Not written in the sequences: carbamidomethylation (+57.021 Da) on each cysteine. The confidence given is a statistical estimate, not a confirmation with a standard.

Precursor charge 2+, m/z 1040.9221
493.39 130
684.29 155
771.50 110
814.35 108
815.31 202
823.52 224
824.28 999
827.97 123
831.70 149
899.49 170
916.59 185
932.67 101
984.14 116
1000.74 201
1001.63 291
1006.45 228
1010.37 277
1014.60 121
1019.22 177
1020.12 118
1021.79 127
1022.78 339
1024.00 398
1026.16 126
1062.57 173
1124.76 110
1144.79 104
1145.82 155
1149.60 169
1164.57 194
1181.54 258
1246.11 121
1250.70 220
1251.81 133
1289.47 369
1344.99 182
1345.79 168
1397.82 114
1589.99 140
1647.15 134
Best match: CPWQ[-17.0265]EFTSYQDYSSGSR
Estimated probability: 35%
Not ruled out: anything else [65%]
Measured neutral mass: 2079.830 Da
Fragment ions:
- 1001.63: b8-H2O
- 1250.70: y11
- 1164.57: b9-H2O
- 1062.57: y9
- 899.49: y8
- 1149.60: y10
- 684.29: b5
- 1251.81: y11 isotope
- 493.39: y5
- 1397.82: y12
- 771.50: y7
- 814.35: b6-NH3
- 932.67: b7

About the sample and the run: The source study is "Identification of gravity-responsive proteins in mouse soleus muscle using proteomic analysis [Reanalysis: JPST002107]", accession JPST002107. This sample is of Mus musculus origin. Sample conditions: strain: C57BL/6J; material: soleus muscle; treatment: hindlimb unloading. Cleaved with trypsin. Spectra from LTQ Orbitrap Elite. Fragment tolerance: 0.5 m/z.